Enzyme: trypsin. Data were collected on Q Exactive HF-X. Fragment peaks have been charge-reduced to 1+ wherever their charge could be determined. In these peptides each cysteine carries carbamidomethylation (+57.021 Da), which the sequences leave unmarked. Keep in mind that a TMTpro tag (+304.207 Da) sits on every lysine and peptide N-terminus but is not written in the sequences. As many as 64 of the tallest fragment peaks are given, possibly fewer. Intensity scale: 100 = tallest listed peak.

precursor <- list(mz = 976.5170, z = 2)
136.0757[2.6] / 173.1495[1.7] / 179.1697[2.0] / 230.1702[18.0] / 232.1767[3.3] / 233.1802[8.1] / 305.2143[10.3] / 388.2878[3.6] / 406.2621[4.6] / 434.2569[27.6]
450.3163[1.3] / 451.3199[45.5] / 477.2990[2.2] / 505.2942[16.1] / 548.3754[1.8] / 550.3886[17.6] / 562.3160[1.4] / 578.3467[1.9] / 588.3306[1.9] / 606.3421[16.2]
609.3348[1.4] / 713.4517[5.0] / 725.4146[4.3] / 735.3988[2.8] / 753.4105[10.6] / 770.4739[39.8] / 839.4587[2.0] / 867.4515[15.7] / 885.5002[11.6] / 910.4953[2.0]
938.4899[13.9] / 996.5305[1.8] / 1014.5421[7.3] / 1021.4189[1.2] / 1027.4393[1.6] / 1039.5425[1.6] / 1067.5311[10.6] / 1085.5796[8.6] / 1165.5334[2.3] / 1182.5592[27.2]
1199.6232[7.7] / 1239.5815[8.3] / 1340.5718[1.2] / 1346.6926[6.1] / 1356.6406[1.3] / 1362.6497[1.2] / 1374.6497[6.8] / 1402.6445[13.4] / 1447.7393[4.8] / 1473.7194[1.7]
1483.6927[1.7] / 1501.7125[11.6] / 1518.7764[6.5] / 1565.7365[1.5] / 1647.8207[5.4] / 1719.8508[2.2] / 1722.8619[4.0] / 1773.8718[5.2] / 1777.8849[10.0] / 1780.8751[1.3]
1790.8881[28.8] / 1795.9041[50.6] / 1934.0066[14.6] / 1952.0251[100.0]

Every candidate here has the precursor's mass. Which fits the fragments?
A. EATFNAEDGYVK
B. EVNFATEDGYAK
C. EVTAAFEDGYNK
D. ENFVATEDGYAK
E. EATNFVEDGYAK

(A)
The number of matched b and y ions is 22 for A, 4 for B, 4 for C, 4 for D and 10 for E.

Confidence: 0.99
Peaks accounted for: [(1952.0251, "parent"), (451.3199, "y1"), (770.4739, "y4"), (434.2569, "b1"), (1182.5592, "b8"), (550.3886, "y2"), (606.3421, "b3"), (505.2942, "b2"), (867.4515, "b5"), (938.4899, "b6"), (1402.6445, "b10"), (885.5002, "y5"), (1501.7125, "b11"), (1067.5311, "b7"), (753.4105, "b4"), (305.2143, "cleaved tag"), (1085.5796, "y7"), (1239.5815, "b9"), (1199.6232, "y8"), (1014.5421, "y6"), (1374.6497, "a10"), (1518.7764, "y11"), (1346.6926, "y9"), (713.4517, "y3"), (1447.7393, "y10"), (406.2621, "a1"), (725.4146, "a4"), (735.3988, "b4-H2O"), (136.0757, "Y immonium"), (1165.5334, "b8-NH3"), (477.2990, "a2"), (839.4587, "a5"), (910.4953, "a6"), (588.3306, "b3-H2O"), (578.3467, "a3"), (996.5305, "y6-H2O"), (1483.6927, "b11-H2O"), (1473.7194, "a11"), (1039.5425, "a7")]